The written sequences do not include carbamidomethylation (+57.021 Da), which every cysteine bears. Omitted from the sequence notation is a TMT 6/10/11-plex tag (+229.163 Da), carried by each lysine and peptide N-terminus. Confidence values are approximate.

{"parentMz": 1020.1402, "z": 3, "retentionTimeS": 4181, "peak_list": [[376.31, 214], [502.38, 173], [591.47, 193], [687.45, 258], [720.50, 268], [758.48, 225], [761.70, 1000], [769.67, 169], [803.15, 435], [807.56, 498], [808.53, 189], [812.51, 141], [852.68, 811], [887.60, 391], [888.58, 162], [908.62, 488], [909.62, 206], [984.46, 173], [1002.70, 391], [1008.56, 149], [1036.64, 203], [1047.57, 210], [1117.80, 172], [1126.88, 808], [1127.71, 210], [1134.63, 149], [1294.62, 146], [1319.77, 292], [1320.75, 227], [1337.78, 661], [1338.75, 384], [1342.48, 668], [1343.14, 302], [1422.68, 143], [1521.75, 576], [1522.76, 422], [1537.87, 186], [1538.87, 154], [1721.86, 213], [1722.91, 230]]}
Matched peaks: y1 +K 376.31, y3 +NT 591.47, y4 +E 720.50, y5 +S 807.56, y6 +T 908.62, y7 +Q 1036.64, y10 +DDA 1337.78, y12 +TV 1537.87, y12++ 769.67, b3 +NSA 502.38, b5 +GQ 687.45, b6 +A 758.48, b7 +E 887.60, b8 +C 1047.57, b9 +S 1134.63, b10 +C 1294.62, b11 +Q 1422.68, b12 +V 1521.75, b12++ 761.70, b14 +TV 1721.86, b19++ 1126.88, b23++ 1342.48, y10-H2O 1319.77, b13-H2O++ 803.15, b14-H2O++ 852.68, b19-H2O++ 1117.80, y5 isotope 808.53, b7 isotope 888.58, y6 isotope 909.62, y10-H2O isotope 1320.75, y10 isotope 1338.75, b12 isotope 1522.76, y12 isotope 1538.87, b14 isotope 1722.91
Peptide matches:
* NSAGQAECSCQVTVDDAQTSENTK: almost certain, 99%
Precursor mass error: -1.1 ppm
From protein: Myosin light chain kinase, smooth muscle (Mylk, Q6PDN3)
Location: 1196-1219
Precursor neutral mass: 3057.399 Da

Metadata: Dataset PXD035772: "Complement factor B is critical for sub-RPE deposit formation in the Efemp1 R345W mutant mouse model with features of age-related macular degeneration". Species: Mus musculus. Proteolytic enzyme: trypsin. Fragmentation: CID; instrument: Orbitrap Fusion Lumos. The fragment scans are low resolution (about ±0.5 m/z).